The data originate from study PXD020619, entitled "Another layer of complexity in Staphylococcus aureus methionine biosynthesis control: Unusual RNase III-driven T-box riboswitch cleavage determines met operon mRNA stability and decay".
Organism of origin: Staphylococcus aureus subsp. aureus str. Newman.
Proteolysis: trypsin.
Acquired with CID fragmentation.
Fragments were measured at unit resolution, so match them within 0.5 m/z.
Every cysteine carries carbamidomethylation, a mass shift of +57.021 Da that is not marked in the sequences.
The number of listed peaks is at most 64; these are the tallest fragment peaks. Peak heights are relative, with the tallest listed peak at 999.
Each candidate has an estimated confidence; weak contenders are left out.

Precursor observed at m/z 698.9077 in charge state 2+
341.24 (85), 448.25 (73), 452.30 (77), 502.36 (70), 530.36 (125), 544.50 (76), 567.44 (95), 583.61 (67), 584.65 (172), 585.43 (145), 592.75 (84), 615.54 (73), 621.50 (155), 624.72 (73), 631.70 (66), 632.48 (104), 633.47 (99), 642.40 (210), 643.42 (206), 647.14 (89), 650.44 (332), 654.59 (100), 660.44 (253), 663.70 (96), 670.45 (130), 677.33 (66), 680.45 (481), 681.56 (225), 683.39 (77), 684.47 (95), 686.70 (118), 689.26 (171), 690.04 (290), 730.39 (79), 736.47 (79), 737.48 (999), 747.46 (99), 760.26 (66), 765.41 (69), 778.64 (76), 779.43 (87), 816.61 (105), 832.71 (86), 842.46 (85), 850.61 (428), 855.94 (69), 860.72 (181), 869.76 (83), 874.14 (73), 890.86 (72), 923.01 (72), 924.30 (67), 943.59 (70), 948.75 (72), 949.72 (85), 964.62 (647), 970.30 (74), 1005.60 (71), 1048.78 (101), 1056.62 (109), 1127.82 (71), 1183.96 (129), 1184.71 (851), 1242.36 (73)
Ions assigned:
ion	m/z
y2 +WK[+8.0142]	341.24
y5 +PVL	650.44
y6 +S	737.48
y7 +I	850.61
y8 +N	964.62
y9 +Y	1127.82
y10 +G	1184.71
b6	660.44
b7 +S	747.46
b9 +PV	943.59
b10 +L	1056.62
y5-18	632.48
b5-17	530.36
b7-17	730.39
b6-18 or y11^2	642.40
prec-18^2	690.04
Plausible peptides:
1. LVGYNISPVLWK[+8.0142] (prob. 99%)
Elemental formula: C62[13C]6H105N13[15N]2O16 | Precursor mass error: +0.2 ppm | Explained intensity: 48%